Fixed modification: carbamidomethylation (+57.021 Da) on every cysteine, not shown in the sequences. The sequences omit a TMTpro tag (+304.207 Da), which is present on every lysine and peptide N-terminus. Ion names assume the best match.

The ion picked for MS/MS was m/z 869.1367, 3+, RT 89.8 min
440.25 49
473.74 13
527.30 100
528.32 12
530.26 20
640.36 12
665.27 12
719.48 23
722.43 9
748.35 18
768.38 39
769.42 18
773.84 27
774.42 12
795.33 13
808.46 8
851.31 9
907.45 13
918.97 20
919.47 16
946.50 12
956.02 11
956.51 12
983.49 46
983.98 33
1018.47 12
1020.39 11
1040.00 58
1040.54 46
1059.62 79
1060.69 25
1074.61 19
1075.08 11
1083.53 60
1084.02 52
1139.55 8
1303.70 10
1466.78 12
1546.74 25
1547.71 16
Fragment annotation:
y5 527.30
b8 1059.62
b17^2 1083.53
b16^2 1040.00
y4 440.25
b15^2 983.49
y13^2 773.84
y13 1546.74
b8 M+1 1060.69
b8^2 530.26
b14^2 918.97
b17-H2O^2 1074.61
y7 769.42
y13 M+1 1547.71
b7^2 473.74
y5 M+1 528.32
y6 640.36
b7 946.50
b11 1466.78
b10 1303.70
y10 1139.55
ID: IGGTGQQLPFYQEIELSPAPR, fairly high, 90%
PTMs: only the fixed ones
Elemental formula: C112[13C]7H186N28[15N]2O35
Monoisotopic mass: 2604.3872 Da
Bonds covered: 8 of 20
Order not shown by the fragments: I1-Q7, P9-F10, Q12-I14, P18-R21

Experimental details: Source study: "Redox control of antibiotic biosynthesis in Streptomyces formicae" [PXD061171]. Taxonomy: Streptomyces formicae. Recorded for this sample: material: whole-cell biomass; medium: SFM agar; time: 5 days growth. The protease used was trypsin. Fragmentation: CID; instrument: Orbitrap Eclipse. Fragment m/z values are accurate only to about 0.5.